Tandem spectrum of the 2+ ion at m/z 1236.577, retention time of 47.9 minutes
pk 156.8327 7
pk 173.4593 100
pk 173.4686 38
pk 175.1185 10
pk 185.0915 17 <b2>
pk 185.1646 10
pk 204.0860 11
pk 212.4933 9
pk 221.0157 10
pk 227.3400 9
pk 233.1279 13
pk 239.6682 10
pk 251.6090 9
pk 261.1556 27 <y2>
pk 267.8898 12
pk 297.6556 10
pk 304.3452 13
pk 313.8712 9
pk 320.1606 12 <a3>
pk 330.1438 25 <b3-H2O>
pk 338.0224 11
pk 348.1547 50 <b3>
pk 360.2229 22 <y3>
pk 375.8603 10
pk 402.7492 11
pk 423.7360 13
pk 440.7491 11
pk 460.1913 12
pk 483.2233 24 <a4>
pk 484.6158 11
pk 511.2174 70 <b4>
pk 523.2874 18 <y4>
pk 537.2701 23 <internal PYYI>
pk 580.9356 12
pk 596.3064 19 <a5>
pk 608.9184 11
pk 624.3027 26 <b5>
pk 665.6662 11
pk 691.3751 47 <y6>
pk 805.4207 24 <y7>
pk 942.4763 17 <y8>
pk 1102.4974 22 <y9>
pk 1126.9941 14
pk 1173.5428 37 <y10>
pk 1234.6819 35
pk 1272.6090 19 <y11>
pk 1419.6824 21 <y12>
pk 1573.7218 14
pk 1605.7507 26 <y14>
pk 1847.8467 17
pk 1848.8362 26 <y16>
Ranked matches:
  SPYYIDQADFVAC[Carbamidomethyl]HNPAYVNK (0.90)
Chemical formula: C112H158N28O34S | Calculated monoisotopic mass: 2471.1216 Da | Share of listed intensity explained: 55% | Bond coverage: 15 of 20 | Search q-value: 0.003 | Residues whose order the peaks leave open: S1-P2, D6-Q7, A8-D9, P16-A17, N20-K21

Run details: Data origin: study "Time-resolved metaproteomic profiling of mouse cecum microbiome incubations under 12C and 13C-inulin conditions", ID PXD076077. Cecal microbial cells incubated anaerobically at 37 °C in 10-fold diluted Gifu medium with 4 g/l inulin or U-13C-inulin; proteins trypsin-digested; label-free DDA LC-MS/MS on Orbitrap Fusion. Protease for the digest: trypsin. The instrument was Orbitrap Fusion, and the fragmentation method was HCD.